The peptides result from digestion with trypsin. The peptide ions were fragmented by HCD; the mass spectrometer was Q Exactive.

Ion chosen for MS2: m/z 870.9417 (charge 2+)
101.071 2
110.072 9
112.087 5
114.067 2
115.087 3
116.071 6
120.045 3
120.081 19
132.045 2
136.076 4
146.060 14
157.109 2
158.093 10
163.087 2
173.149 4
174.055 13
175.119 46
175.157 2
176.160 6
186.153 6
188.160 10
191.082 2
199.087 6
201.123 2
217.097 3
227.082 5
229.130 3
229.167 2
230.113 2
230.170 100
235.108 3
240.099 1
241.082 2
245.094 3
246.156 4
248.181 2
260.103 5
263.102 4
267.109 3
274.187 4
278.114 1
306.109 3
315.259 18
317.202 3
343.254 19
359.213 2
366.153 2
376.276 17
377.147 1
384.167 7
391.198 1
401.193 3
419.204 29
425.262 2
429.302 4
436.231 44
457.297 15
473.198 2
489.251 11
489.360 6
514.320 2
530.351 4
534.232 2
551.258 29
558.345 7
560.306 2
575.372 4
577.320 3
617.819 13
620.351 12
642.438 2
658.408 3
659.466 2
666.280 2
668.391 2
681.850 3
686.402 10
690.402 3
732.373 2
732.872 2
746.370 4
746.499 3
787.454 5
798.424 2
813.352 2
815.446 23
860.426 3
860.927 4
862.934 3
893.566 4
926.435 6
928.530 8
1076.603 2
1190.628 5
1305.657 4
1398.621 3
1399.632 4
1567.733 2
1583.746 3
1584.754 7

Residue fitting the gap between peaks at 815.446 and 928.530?
The gap amounts to 113.084; the matching residue is leucine or isoleucine (L/I) at residue mass 113.084.

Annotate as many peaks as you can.
ion	m/z
y(1) +R	175.119
y(2) +A	246.156
y(3) +W[Trp->Kynurenin]	436.231
y(4) +D	551.258
y(5) +D	666.280
y(6) +F	813.352
y(7) +I	926.435
y(11)	1398.621
b(1) +[TMT6plex]-L	343.254
b(2) +N	457.297
b(3) +T	558.345
b(4) +Q	686.402
b(5) +E	815.446
b(6) +I	928.530
b(8) +FD	1190.628
b(9) +D	1305.657
y(1)-H2O	157.109
y(1)-NH3	158.093
y(2)-NH3	229.130
y(3)-NH3	419.204
y(4)-NH3	534.232
b(4)-H2O	668.391
b(5)-NH3	798.424
a(1)	315.259
a(2)	429.302
a(3)	530.351
a(4)	658.408
a(5)	787.454
internal-TQ	230.113
internal-FD-CO	235.108
internal-FD	263.102
internal-DW[Trp->Kynurenin]-CO	278.114
internal-DW[Trp->Kynurenin]	306.109
internal-DW[Trp->Kynurenin]A	377.147
internal-NTQE	473.198
immonium Q	101.071
immonium R-NH3	112.087
immonium F	120.081
whole tag	230.170
y(11)+i	1399.632

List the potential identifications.
[TMT6plex]-LNTQEIFDDW[Trp->Kynurenin]AR
How sure: probable, 90%

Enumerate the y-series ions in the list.
y1, y2, y3, y4, y5, y6, y7 and y11.

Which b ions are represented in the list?
b1, b2, b3, b4, b5, b6, b8 and b9.

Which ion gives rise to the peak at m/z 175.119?
Peak at m/z 175.119, assigned y(1): the last residue (R), charge 1+.